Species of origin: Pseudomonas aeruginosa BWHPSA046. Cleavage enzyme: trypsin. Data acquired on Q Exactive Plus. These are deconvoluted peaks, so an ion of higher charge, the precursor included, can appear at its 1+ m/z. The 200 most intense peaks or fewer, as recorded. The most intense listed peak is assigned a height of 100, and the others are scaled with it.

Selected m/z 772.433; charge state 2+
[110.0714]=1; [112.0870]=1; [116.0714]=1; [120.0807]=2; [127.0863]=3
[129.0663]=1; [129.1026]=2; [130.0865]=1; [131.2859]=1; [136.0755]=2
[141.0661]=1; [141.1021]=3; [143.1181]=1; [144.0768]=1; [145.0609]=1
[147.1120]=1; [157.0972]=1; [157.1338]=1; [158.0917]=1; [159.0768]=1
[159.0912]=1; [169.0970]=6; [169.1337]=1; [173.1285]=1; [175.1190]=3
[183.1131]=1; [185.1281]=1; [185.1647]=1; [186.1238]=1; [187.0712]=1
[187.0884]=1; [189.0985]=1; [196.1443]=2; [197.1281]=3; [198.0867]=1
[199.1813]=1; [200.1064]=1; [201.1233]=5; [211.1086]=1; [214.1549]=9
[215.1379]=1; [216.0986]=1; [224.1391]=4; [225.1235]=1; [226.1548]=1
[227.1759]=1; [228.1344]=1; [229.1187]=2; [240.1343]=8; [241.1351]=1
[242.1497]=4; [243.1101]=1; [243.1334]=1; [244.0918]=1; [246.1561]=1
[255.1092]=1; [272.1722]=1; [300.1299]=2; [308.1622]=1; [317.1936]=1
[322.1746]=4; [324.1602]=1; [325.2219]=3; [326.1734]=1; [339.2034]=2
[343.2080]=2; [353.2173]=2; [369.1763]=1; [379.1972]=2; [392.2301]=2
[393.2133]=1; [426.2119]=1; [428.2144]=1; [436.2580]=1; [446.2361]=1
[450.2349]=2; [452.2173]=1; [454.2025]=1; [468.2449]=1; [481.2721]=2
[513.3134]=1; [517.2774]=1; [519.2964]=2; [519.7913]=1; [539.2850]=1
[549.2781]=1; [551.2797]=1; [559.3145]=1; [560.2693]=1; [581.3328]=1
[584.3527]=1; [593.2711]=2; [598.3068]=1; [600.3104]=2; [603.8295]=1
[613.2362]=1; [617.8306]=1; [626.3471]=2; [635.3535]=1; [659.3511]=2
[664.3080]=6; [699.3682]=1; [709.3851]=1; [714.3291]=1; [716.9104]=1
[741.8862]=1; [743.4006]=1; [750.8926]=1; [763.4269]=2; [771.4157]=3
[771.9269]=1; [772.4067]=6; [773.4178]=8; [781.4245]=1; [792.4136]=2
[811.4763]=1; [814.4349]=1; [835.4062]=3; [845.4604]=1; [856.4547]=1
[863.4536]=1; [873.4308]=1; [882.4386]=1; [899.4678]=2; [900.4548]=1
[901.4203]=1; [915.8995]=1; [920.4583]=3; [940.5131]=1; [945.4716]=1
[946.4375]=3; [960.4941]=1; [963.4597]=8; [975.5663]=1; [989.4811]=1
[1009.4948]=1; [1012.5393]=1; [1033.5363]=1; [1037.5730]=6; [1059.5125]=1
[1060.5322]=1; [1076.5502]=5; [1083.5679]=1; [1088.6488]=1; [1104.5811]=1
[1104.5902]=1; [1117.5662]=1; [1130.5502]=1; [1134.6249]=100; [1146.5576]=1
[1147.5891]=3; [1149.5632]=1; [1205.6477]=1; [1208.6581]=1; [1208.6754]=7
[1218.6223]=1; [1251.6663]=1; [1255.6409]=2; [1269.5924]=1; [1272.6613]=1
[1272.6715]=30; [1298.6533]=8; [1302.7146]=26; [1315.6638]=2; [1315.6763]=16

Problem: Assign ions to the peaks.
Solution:
175.1190 → y1 +R
272.1722 → y2 +P
343.2080 → y3 +A
513.3134 → y5 +AV
584.3527 → y6 +A
811.4763 → y8 +QV
940.5131 → y9 +E
1037.5730 → y10 +P
519.2964 → y10^2+
1134.6249 → y11 +P
1302.7146 → y13 +PA
242.1497 → b2 +QL
339.2034 → b3 +P
158.0917 → y1-NH3
224.1391 → b2-H2O
225.1235 → b2-NH3
322.1746 → b3-NH3
392.2301 → b4-H2O
393.2133 → b4-NH3
214.1549 → a2
763.4269 → parent-H2O^2+
141.1021 → int(PA-CO)
169.0970 → int(PA)
228.1344 → int(QV)
428.2144 → int(EQVA)
452.2173 → int(PPEQ)
551.2797 → int(PPEQV)
112.0870 → Imm-R-NH3

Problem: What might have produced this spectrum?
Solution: QLPAPPEQVAAVAPR
Estimated confidence: high